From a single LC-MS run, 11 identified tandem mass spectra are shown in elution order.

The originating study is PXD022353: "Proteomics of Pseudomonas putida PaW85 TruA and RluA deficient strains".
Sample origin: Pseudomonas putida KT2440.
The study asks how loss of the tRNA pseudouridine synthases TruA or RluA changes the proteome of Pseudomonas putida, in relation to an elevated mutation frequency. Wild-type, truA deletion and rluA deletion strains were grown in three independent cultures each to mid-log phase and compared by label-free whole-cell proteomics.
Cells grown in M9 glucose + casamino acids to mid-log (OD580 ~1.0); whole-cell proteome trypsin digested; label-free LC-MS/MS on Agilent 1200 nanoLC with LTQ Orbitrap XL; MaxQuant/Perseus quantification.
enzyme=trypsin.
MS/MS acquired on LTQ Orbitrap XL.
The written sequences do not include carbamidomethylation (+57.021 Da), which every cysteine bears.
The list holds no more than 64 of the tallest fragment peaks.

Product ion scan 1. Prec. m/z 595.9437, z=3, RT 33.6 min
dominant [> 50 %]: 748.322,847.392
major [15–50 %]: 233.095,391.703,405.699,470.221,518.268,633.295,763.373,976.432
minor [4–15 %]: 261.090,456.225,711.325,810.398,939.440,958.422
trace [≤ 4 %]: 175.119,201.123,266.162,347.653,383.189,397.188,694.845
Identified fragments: y1 at 175.119 | a2 at 233.095 | b2 at 261.090 | int HK at 266.162 | b6-NH3²⁺ at 347.653 | b7-NH3²⁺ at 397.188 | b7²⁺ at 405.699 | b8²⁺ at 470.221 | y4 at 518.268 | y5 at 633.295 | y12²⁺ at 694.845 | b6 at 711.325 | y6 at 748.322 | y13²⁺ at 763.373 | b7 at 810.398 | y7 at 847.392 | b8 at 939.440 | y8-H2O at 958.422 | y8 at 976.432
Possible identities:
1. MEHKGQVEVDDSQQR	99%
Mods: none | Chemical formula: C71H116N24O28S | Precursor mass error: -1.1 ppm | Taxon: Pseudomonas putida

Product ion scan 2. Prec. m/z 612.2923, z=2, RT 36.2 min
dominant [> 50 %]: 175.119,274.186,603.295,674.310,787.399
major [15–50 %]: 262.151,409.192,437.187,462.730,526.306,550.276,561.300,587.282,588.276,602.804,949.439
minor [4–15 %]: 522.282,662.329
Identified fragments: y1 at 175.119 | a6 at 409.192 | b6 at 437.187 | y8²⁺ at 462.730 | a7 at 522.282 | b7 at 550.276 | y5 at 587.282 | prec-H2O²⁺ at 603.295 | y6 at 674.310 | y7 at 787.399
Possible identities:
1. GGGGAHLSPEGER	90%
Mods: none | Chemical formula: C49H78N18O19 | Precursor mass error: +0.8 ppm | Taxon: Pseudomonas putida

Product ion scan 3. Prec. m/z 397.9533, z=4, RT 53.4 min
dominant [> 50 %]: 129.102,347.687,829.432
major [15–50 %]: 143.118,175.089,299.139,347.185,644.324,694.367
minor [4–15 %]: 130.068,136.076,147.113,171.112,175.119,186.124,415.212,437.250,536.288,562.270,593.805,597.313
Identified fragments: imm(Y) at 136.076 | a2 at 175.089 | y1 at 175.119 | y10²⁺ at 536.288 | y4 at 562.270 | y11²⁺ at 593.805 | y12²⁺ at 644.324 | y7 at 829.432
Possible identities:
1. MAVTDGGKPAVSHYR	90%
Mods: none | Chemical formula: C68H109N21O21S | Precursor mass error: +0.8 ppm | Taxon: Pseudomonas putida

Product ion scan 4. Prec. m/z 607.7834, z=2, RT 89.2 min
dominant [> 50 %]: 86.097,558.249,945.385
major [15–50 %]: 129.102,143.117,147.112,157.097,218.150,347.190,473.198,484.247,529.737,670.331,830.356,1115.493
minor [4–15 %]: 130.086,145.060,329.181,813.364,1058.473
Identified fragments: imm(L/I) at 86.097 | a2 at 129.102 | y1-NH3 at 130.086 | y1 at 147.112 | b2 at 157.097 | y2 at 218.150 | y3-H2O at 329.181 | y3 at 347.190 | y7²⁺ at 473.198 | y4 at 484.247 | y8²⁺ at 529.737 | y9²⁺ at 558.249 | y5 at 670.331 | y6 at 830.356 | y7 at 945.385 | y8 at 1058.473 | y9 at 1115.493
Possible identities:
1. VGLDCWHEAK	99%
Mods: only the fixed ones | Chemical formula: C53H79N15O16S | Precursor mass error: -2.3 ppm | Taxon: Pseudomonas putida

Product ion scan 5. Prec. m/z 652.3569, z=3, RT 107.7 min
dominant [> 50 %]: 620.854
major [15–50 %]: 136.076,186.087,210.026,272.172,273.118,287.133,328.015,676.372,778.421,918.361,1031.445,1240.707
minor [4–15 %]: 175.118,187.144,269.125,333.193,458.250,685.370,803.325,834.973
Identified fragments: y1 at 175.118 | b2 at 186.087 | b3-H2O at 269.125 | b3 at 287.133 | y12²⁺ at 620.854 | y13-H2O²⁺ at 676.372 | y13²⁺ at 685.370 | y15²⁺ at 778.421 | y16²⁺ at 834.973 | y12 at 1240.707
Possible identities:
1. ANTLSVEPGVADKSQVALR	90%
Mods: none | Chemical formula: C83H143N25O29 | Precursor mass error: +0.3 ppm | Taxon: Pseudomonas putida
Looks chimeric with: SGQLDDDDWPR, charge 2, m/z 652.28; its peaks: y2 at 272.172 | b3 at 273.118 | y3 at 458.250 | y6 at 803.325 | y7 at 918.361 | y8 at 1031.445

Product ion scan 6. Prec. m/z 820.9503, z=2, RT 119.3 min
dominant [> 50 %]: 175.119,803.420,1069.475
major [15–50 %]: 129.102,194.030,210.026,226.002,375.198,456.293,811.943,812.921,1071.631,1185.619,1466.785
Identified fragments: y1 at 175.119 | y3 at 375.198 | b4 at 456.293 | y7 at 803.420 | prec-H2O²⁺ at 811.943 | y11 at 1185.619 | b14 at 1466.785
Possible identities:
1. LVSRPVGEVLSEAER	90%
Mods: none | Chemical formula: C70H121N21O24 | Precursor mass error: -2.0 ppm | Taxon: Pseudomonas putida

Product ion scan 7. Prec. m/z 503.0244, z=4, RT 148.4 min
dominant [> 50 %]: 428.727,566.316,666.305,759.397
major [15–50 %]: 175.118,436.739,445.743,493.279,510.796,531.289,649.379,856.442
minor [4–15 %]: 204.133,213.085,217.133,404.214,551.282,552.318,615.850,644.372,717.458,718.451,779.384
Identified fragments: y2 at 204.133 | b5³⁺ at 217.133 | y4 at 404.214 | b8-H2O²⁺ at 436.739 | b8²⁺ at 445.743 | b9-H2O²⁺ at 493.279 | y5 at 551.282 | b10²⁺ at 566.316 | b11²⁺ at 615.850 | b5 at 649.379 | y6 at 666.305 | y7 at 779.384
Possible identities:
1. RLIEHPGSLQVIDFAEGK	90%
Mods: none | Chemical formula: C90H145N25O27 | Precursor mass error: -2.8 ppm | Taxon: Pseudomonas putida

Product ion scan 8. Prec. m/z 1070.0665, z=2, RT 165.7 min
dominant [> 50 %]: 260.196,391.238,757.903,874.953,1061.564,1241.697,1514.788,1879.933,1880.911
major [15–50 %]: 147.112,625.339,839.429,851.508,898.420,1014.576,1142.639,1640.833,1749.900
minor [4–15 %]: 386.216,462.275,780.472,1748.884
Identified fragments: y1 at 147.112 | y2 at 260.196 | b4 at 386.216 | y3 at 391.238 | y4 at 462.275 | y5 at 625.339 | b15²⁺ at 757.903 | b8 at 780.472 | b16²⁺ at 839.429 | b9 at 851.508 | b17²⁺ at 874.953 | y8 at 898.420 | b10 at 1014.576 | prec-NH3²⁺ at 1061.564 | b11 at 1142.639 | b12 at 1241.697 | b15 at 1514.788 | y15 at 1640.833 | b17 at 1748.884 | b18 at 1879.933
Possible identities:
1. AASRLPLAAYQVSGEYAMIK	99%
Mods: none | Chemical formula: C96H155N25O28S | Precursor mass error: -0.5 ppm | Taxon: Pseudomonas putida

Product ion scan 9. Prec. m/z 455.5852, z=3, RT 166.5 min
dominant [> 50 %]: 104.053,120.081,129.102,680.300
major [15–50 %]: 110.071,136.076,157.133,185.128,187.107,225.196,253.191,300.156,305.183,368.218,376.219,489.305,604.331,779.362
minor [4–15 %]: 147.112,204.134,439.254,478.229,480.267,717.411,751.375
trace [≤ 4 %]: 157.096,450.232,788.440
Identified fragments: y1-H2O at 129.102 | imm(Y) at 136.076 | y1 at 147.112 | y2-NH3 at 187.107 | y2 at 204.134 | int ALD at 300.156 | y3 at 305.183 | y4 at 376.219 | a5 at 450.232 | b5 at 478.229 | y5 at 489.305 | y6 at 604.331 | y7 at 717.411
Possible identities:
1. YSAGVVALDLATGK	99%
Mods: none | Chemical formula: C61H101N15O20 | Precursor mass error: -0.7 ppm | Taxon: Pseudomonas putida

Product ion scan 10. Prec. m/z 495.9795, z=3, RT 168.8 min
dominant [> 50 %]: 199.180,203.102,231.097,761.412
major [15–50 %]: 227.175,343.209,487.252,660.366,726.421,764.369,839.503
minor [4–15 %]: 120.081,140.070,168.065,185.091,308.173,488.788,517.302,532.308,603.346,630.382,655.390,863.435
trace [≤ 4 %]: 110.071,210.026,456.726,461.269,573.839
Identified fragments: imm(H) at 110.071 | a2 at 199.180 | b2 at 227.175 | int IGH at 308.173 | y3 at 343.209 | y9²⁺ at 488.788 | y10²⁺ at 517.302 | y11²⁺ at 573.839 | y12²⁺ at 630.382 | y6 at 655.390 | y7 at 726.421 | y8 at 839.503
Possible identities:
1. LLIIGHLAQALPAR	99%
Mods: none | Chemical formula: C69H120N20O16 | Precursor mass error: -1.6 ppm | Taxon: Pseudomonas putida

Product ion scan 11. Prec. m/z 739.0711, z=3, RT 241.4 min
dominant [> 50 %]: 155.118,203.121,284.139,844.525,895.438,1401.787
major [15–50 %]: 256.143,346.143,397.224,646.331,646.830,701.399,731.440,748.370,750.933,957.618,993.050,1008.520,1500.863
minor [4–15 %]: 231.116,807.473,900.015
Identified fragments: a2 at 203.121 | b2 at 231.116 | b3 at 346.143 | y12²⁺ at 701.399 | y6 at 731.440 | y13²⁺ at 750.933 | y14²⁺ at 807.473 | y7 at 844.525 | y16²⁺ at 900.015 | y8 at 957.618 | y18²⁺ at 993.050 | y12 at 1401.787 | y13 at 1500.863
Possible identities:
1. VMDAGQLVSDELIISLVKER	90%
Mods: none | Chemical formula: C96H167N25O32S | Precursor mass error: -0.7 ppm | Taxon: Pseudomonas putida